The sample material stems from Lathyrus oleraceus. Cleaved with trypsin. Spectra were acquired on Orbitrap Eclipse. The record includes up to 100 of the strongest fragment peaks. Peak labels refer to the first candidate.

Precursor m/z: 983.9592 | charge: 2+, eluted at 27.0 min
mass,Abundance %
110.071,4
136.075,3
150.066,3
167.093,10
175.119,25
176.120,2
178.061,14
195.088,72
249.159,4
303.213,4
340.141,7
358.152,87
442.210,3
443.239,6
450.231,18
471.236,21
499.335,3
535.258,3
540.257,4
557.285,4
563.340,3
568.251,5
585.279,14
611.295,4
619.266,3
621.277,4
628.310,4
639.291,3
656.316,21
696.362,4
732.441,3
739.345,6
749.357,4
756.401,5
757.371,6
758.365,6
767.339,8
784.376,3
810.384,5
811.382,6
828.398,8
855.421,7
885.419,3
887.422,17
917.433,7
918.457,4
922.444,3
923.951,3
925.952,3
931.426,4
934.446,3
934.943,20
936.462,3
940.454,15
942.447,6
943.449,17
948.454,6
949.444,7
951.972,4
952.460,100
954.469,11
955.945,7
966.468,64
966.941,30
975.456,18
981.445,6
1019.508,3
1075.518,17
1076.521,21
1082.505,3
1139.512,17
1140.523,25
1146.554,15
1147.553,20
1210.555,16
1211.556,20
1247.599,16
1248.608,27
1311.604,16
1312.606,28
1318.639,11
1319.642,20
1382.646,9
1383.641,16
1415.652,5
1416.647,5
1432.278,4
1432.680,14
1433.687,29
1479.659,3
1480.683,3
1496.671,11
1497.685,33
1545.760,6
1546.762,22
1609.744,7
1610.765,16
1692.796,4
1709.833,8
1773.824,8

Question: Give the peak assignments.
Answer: 110.071 immonium H, 136.075 immonium Y, 167.093 a2, 175.119 y1, 176.120 y1 isotope, 195.088 b2, 303.213 y2, 340.141 b3-H2O, 358.152 b3, 443.239 a4, 471.236 b4, 499.335 y4-CH4SO, 557.285 a5, 563.340 y4, 568.251 b5-NH3, 585.279 b5, 639.291 b6-NH3, 656.316 b6, 739.345 b7-H2O, 757.371 b7, 810.384 b8-H2O, 811.382 b8-NH3, 828.398 b8, 885.419 b9, 975.456 precursor-NH3^2, 981.445 y7, 1075.518 y9-CH4SO, 1076.521 y9-CH4SO isotope, 1082.505 y8, 1139.512 y9, 1140.523 y9 isotope, 1146.554 y10-CH4SO, 1147.553 y10-CH4SO isotope, 1210.555 y10, 1211.556 y10 isotope, 1247.599 y11-CH4SO, 1311.604 y11, 1318.639 y12-CH4SO, 1382.646 y12, 1432.680 y13-CH4SO, 1479.659 y13-NH3, 1496.671 y13, 1545.760 y14-CH4SO, 1609.744 y14

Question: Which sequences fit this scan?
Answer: GHYLNATAGTC[Carbamidomethyl]EEM[Oxidation]LKR
Chance of being right: 99%
Other contenders: none close

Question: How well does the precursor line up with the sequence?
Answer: The expected m/z is 983.9591, making the error +0.1 ppm.

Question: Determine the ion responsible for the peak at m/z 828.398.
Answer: It is b8 at m/z 828.398: the first 8 residues (GHYLNATA), charge 1+.